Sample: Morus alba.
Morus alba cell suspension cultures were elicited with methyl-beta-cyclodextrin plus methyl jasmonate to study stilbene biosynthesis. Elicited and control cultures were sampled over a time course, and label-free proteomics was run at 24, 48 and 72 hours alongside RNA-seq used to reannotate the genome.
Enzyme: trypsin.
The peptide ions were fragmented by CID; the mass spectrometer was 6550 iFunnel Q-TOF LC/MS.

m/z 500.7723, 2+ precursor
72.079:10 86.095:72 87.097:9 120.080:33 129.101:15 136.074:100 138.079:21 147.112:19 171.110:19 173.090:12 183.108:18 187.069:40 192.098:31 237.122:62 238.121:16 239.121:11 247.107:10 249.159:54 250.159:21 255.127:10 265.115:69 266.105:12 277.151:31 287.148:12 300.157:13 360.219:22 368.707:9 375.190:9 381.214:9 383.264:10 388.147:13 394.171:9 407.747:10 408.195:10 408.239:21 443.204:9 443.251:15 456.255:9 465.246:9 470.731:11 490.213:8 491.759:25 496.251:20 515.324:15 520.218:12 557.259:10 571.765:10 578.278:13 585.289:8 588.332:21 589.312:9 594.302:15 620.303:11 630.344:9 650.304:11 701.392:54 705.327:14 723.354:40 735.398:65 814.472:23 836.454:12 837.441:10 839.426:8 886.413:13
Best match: DALGEVAVAR
Match confidence: good
Modified residues: none | Calculated mass: 999.5349 Da | Mass error: -4.9 ppm | Bonds covered: 4 of 9 | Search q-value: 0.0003
Interpreted peaks:
m/z 72.079: immonium V
m/z 86.095: immonium L/I
m/z 187.069: b2
m/z 300.157: b3
m/z 407.747: y8++
m/z 515.324: y5
m/z 585.289: b6
m/z 701.392: y7
m/z 814.472: y8